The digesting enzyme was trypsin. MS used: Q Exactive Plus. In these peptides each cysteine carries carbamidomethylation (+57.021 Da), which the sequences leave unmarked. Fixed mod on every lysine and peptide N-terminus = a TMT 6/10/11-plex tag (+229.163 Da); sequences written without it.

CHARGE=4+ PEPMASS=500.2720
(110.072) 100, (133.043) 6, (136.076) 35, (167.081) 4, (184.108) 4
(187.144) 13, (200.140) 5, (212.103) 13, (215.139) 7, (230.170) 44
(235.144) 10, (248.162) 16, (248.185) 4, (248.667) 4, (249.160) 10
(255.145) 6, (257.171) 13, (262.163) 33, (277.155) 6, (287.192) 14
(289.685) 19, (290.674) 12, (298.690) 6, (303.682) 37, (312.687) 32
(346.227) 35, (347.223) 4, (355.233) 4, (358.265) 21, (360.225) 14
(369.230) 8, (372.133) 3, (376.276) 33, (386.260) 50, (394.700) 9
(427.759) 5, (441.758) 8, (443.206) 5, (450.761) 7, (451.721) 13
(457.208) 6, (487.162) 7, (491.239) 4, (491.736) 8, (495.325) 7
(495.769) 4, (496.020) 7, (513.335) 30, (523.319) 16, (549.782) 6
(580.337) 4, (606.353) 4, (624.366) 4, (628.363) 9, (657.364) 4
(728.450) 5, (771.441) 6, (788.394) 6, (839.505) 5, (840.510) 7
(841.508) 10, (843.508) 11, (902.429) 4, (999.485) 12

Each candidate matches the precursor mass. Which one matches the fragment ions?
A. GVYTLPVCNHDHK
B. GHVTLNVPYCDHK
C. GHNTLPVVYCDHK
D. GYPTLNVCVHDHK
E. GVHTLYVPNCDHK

The peptide is GVHTLYVPNCDHK (E). Matched b and y ions: 6 for A, 12 for B, 7 for C, 5 for D and 18 for E.

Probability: 0.99
Labelled peaks: 110.072 = imm(H) | 133.043 = imm(C(cam)) | 136.076 = imm(Y) | 184.108 = int. PN-CO | 187.144 = int. TL-CO | 212.103 = int. PN | 215.139 = int. TL | 230.170 = whole tag | 249.160 = int. LY-CO | 257.171 = y2++ | 262.163 = b3++ | 277.155 = int. LY | 287.192 = b1 | 303.682 = b4-H2O++ | 312.687 = b4++ | 358.265 = a2 | 360.225 = b5-H2O++ | 369.230 = b5++ | 372.133 = int. PNC | 376.276 = y1 | 386.260 = b2 | 394.700 = y4++ | 441.758 = b6-H2O++ | 443.206 = y5-NH3++ | 450.761 = b6++ | 451.721 = y5++ | 487.162 = int. PNCD | 491.239 = y6-H2O++ | 491.736 = y6-NH3++ | 495.325 = a3 | 495.769 = p-H2O++++ | 496.020 = p-NH3++++ | 513.335 = y2 | 523.319 = b3 | 549.782 = y7++ | 606.353 = b4-H2O | 624.366 = b4 | 628.363 = y3 | 788.394 = y4 | 902.429 = y5 | 999.485 = y6